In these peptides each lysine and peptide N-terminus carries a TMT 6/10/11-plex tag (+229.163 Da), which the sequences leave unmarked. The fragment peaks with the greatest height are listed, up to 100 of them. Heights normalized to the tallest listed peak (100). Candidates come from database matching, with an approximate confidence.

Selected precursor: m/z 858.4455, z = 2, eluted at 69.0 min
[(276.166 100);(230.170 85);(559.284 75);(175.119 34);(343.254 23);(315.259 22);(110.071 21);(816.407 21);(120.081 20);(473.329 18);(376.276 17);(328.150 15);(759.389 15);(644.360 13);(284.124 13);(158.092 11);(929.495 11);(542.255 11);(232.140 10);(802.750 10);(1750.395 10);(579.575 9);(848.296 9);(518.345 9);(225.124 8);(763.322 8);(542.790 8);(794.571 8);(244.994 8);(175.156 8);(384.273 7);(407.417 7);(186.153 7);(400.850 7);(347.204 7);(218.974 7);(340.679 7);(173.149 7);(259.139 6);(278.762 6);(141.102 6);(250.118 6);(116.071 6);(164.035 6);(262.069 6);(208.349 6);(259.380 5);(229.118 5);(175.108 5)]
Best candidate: LWDDGIIDPADTR (99%)
Modified residues: only the fixed ones; Error: +2.1 ppm; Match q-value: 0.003
Assigned peaks: y1 = 175.119; y2 = 276.166; y5 = 559.284; b1 = 343.254; b3 = 644.360; b4 = 759.389; b5 = 816.407; b6 = 929.495; y1-NH3 = 158.092; y2-NH3 = 259.139; y5-NH3 = 542.255; a1 = 315.259; int(ID) = 229.118; int(DPA) = 284.124; intact tag = 230.170

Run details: The sample was obtained from Lathyrus oleraceus subsp. oleraceus. Conditions of this sample: material: seed protein isolate. Enzyme used for proteolysis: trypsin. Fragmentation by HCD; spectra measured on Q Exactive.